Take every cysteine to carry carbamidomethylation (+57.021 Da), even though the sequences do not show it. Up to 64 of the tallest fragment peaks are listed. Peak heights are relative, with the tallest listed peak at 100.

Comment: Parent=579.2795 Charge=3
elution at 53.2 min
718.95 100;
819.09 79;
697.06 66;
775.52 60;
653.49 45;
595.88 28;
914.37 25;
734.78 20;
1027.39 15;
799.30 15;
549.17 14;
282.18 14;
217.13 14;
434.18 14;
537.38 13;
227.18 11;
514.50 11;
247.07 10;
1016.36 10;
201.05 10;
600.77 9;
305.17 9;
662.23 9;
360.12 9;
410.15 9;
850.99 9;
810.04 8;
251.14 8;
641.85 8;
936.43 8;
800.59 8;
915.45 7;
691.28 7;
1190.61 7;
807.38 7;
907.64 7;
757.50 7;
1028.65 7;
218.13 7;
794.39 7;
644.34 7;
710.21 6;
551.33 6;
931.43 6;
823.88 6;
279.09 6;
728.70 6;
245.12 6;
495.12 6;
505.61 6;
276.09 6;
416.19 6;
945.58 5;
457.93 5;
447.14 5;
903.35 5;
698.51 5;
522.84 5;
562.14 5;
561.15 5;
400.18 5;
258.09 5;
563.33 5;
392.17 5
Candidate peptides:
  VSIMDYLDHIDESAK, probability 99%
Modified residues: none; Formula: C75H118N18O27S; Calculated monoisotopic mass: 1734.8135 Da; Explained intensity: 56%; Protein match: Shikimate dehydrogenase (NADP(+)) (aroE, P54374); Residues: 67-81; Species: Bacillus subtilis; Observed mass: 1734.817 Da; Residues the ladder does not order: S13-K15
Annotated peaks: 201.05 = y2-NH3+; 282.18 = b3-H2O+; 305.17 = y3+; 400.18 = y7++; 416.19 = y4-H2O+; 434.18 = y4+; 514.50 = y9++; 549.17 = y5+; 595.88 = y10++; 653.49 = y11++; 662.23 = y6+; 691.28 = b6-H2O+; 718.95 = y12++; 775.52 = y13++; 799.30 = y7+; 810.04 = y14-H2O++; 819.09 = y14++; 914.37 = y8+; 915.45 = y8+ isotope; 1027.39 = y9+; 1190.61 = y10+

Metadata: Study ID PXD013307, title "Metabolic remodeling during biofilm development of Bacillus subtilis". organism=Bacillus subtilis subsp. subtilis NCIB 3610 = ATCC 6051 = DSM 10. Recorded for this sample: strain: NCIB 3610; material: pellicle biofilm cells; time: 28 h. Proteins were cut into peptides with trypsin. The fragmentation method was HCD. Low-resolution MS/MS; allow 0.5 m/z on fragment masses.